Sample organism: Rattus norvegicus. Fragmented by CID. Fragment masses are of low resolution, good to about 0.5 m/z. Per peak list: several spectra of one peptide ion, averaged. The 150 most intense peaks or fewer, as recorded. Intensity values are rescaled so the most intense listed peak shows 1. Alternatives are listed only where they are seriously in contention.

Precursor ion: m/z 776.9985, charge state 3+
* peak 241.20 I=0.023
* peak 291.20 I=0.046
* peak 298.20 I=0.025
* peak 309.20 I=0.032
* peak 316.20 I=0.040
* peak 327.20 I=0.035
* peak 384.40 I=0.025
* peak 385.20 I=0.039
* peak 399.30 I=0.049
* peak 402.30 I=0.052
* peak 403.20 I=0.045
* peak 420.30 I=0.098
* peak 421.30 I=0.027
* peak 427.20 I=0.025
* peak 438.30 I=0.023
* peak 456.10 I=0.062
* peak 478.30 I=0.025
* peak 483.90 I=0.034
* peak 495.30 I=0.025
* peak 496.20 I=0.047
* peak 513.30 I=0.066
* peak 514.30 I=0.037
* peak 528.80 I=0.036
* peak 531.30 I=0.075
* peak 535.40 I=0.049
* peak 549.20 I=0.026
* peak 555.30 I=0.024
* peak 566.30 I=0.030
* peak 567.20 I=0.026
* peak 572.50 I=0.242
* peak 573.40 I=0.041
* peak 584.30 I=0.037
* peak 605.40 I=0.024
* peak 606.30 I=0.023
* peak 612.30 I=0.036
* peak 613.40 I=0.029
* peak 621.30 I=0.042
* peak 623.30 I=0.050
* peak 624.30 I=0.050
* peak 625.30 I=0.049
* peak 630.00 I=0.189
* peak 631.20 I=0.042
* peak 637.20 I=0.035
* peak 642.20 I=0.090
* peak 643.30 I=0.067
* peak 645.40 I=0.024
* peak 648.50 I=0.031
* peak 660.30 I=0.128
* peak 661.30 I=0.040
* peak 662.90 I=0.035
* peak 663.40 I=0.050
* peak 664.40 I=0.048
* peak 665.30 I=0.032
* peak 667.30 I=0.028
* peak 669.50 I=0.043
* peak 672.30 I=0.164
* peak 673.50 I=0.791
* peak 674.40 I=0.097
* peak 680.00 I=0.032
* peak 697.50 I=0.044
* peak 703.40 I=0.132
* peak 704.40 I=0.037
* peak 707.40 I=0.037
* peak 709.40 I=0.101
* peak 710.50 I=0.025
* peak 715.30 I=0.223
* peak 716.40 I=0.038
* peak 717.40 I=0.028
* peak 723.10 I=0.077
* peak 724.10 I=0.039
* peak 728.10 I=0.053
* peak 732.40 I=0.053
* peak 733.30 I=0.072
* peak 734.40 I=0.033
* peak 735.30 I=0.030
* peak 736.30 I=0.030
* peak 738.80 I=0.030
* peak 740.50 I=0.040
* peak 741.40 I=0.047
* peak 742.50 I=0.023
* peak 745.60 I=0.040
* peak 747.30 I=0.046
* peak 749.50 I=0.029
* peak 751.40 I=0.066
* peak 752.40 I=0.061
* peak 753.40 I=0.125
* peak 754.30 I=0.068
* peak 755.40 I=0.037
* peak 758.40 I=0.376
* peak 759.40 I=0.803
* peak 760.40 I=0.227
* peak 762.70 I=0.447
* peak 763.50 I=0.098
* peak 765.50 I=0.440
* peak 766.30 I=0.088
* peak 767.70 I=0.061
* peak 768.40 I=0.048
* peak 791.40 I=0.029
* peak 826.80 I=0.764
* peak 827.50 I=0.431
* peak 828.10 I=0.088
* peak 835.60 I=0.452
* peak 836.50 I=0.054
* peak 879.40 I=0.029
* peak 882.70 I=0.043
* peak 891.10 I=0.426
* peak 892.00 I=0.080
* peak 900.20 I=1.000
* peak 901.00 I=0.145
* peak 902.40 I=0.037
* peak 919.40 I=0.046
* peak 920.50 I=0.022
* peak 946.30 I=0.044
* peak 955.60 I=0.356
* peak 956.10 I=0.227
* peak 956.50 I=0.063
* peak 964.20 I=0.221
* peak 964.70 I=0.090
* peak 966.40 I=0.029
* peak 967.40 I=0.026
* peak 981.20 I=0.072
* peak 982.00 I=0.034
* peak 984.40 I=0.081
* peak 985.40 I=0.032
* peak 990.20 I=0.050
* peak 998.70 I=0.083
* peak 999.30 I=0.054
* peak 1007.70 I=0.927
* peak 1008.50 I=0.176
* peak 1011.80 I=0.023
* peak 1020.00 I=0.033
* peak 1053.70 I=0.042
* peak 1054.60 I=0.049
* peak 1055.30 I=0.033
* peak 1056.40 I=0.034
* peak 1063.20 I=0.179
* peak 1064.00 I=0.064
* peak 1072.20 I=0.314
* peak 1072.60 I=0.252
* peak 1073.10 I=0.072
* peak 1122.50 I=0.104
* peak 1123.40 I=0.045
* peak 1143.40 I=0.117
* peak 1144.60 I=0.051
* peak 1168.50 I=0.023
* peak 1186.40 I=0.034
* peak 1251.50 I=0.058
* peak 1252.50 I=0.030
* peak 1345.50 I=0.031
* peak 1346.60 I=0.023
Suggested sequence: GEESQEQPVSDSHQQQDESGK
P(correct): 98%
Mods: none | Monoisotopic mass: 2327.9738 Da | Explained intensity: 45% | Bonds covered: 15 of 20 | Organism: Rattus norvegicus | Residues the ladder does not order: Q7-V9, Q16-D17, S19-K21
Ion assignments:
900.20: y16^2
1007.70: y18^2
673.50: y12^2
835.60: y15^2
891.10: y16-H2O^2
758.40: y20^3
955.60: b17^2
1072.20: y19^2
572.50: y10^2
715.30: y19^3
964.20: y17^2
630.00: y11^2
1063.20: y19-H2O^2 or b19^2
672.30: y18^3
660.30: b6
1143.40: y10
420.30: y4
642.20: b6-H2O
998.70: y18-H2O^2
984.40: b9
531.30: b5
1144.60: y10 13C
663.40: y6
919.40: y8
291.20: y3
661.30: b6 13C
316.20: b3
1186.40: b11
1056.40: y9
985.40: b9 13C
1345.50: y12
791.40: y7
421.30: y4 13C
1346.60: y12 13C
920.50: y8 13C